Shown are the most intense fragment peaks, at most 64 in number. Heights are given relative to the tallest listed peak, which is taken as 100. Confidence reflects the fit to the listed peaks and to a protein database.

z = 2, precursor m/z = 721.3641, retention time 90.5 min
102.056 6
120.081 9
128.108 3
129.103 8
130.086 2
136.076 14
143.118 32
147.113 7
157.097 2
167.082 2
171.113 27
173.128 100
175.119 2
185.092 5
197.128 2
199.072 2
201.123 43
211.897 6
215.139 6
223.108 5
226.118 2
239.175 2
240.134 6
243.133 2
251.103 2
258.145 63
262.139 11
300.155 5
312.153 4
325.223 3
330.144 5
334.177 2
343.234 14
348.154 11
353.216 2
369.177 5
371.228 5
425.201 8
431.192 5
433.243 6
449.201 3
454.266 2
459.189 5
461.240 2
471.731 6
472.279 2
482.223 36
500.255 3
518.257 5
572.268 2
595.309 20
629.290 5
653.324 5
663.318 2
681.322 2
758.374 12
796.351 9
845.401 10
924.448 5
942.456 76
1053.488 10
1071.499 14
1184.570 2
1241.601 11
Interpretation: SLGLEPSYLGYDK, 99%
Mods: none
Monoisotopic mass: 1440.7137 Da
Precursor error: -0.0 ppm
Cleavages seen: 11 of 12
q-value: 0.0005
Measured neutral mass: 1440.714 Da
Order taken from the database: S1-L2
Fragment assignments: imm. E (102.056) | y1-18 (129.103) | y1-17 (130.086) | imm. Y (136.076) | int(LG-28) (143.118) | y1 (147.113) | int(PS-28) (157.097) | int(PS-18) (167.082) | int(LG) (171.113) | a2 (173.128) | int(PS) (185.092) | b2 (201.123) | int(LE-28) (215.139) | int(SY-28) (223.108) | b3-18 (240.134) | int(LE) (243.133) | int(SY) (251.103) | b3 (258.145) | y2 (262.139) | int(GLE) (300.155) | int(PSY-18) (330.144) | int(YLG) (334.177) | a4 (343.234) | int(PSY) (348.154) | b4-18 (353.216) | b4 (371.228) | y3 (425.201) | int(LGYD) (449.201) | int(PSYL) (461.240) | y8^2+ (471.731) | y4 (482.223) | int(PSYLG) (518.257) | y5 (595.309) | int(PSYLGY) (681.322) | y6 (758.374) | y7 (845.401) | y8-18 (924.448) | y8 (942.456) | y9-18 (1053.488) | y9 (1071.499) | y10 (1184.570) | y11 (1241.601)

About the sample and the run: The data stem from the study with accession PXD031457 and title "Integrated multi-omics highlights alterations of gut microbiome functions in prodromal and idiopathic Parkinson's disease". Sample details: organism: human gut metagenome; material: feces; clinical group: idiopathic REM sleep behaviour disorder. The digesting enzyme was trypsin. Spectra were acquired on Q Exactive HF.